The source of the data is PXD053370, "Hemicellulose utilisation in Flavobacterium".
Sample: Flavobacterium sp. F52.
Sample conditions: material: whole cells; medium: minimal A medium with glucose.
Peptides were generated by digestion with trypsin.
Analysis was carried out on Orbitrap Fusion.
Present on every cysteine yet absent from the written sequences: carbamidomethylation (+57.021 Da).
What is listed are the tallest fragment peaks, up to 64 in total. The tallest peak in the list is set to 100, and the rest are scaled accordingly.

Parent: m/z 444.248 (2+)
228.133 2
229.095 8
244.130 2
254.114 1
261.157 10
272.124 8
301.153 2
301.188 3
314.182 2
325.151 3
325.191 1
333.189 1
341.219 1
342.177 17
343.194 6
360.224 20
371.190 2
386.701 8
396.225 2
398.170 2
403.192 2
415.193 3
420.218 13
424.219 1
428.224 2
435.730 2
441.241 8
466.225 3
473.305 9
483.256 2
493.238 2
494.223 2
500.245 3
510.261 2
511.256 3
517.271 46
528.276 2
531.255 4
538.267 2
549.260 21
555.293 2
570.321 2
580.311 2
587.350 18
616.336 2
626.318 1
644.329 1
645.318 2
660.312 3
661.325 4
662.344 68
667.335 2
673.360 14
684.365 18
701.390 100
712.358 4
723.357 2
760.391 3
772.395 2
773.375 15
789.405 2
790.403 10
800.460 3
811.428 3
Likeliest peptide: SVNNIVNK
ID confidence: confident, 99%
Calculated monoisotopic mass: 886.4872 Da; Share of listed intensity explained: 44%; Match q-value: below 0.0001; Protein: ATP-dependent 6-phosphofructokinase (pfkA, A0A1G5HEW4); Observed mass: 886.481 Da; Residues whose order the peaks leave open: N7-K8
Ions assigned: y6 at 701.39, y3 at 360.22, y6-NH3 at 684.37, y5 at 587.35, NNI internal at 342.18, y2 at 261.16, y4 at 473.31, VNNI internal at 441.24, y3-NH3 at 343.19, b5-NH3 at 511.26, y7 at 800.46, b4 at 415.19, y2-NH3 at 244.13, b4-NH3 at 398.17, b5 at 528.28, b5-H2O at 510.26, b3 at 301.15, y5-NH3 at 570.32
Likely co-fragmented peptide: VQLESASR [z=2] - b2 at 228.13, y3 at 333.19, b3 at 341.22, y4 at 420.22, y5 at 549.26, y6 at 662.34, y7 at 790.40